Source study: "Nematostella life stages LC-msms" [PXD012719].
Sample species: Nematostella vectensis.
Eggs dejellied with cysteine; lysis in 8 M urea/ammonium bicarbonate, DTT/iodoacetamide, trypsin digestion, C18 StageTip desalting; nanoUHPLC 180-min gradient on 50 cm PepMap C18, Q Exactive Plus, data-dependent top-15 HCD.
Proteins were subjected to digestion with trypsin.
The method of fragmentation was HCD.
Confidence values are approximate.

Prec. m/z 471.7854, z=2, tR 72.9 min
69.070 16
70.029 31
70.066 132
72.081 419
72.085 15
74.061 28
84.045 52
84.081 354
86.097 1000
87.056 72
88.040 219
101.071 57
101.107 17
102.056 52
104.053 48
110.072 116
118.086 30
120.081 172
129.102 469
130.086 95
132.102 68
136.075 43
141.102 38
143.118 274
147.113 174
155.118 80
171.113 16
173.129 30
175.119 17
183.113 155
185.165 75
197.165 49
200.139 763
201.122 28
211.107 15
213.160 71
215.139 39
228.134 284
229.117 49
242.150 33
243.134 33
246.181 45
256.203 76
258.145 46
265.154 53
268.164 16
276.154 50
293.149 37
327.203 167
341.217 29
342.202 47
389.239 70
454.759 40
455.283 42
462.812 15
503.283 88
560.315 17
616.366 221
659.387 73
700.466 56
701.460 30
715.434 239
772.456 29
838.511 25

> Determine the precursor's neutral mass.
Multiplying (m/z − 1.00728) by 2 gives a neutral mass of 941.556 Da.

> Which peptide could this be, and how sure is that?
NLVLNLEK
Est. probability: 99%
Lower-ranked matches: none

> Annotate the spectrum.
72.08 is imm. V, 84.05 is imm. E-H2O, 84.08 is imm. K-NH3, 86.10 is imm. L/I, 87.06 is a1+, 101.11 is imm. K, 102.06 is imm. E, 129.10 is y1-H2O+, 130.09 is y1-NH3+, 147.11 is y1+, 185.17 is internal-LV-CO, 200.14 is a2+, 211.11 is b2-NH3+, 213.16 is internal-LV, 215.14 is internal-LE-CO, 228.13 is b2+, 243.13 is internal-LE, 258.15 is y2-H2O+, 276.15 is y2+, 327.20 is b3+, 341.22 is internal-LNL, 389.24 is y3+, 503.28 is y4+, 616.37 is y5+, 715.43 is y6+

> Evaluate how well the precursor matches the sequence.
Calculated m/z 471.7846 implies an error of +1.8 ppm.

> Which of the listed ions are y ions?
y1, y2, y3, y4, y5 and y6.

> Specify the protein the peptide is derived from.
Nuclear migration protein nudC (NEMVEDRAFT_v1g161193, A7RPB6), residues 224 to 231.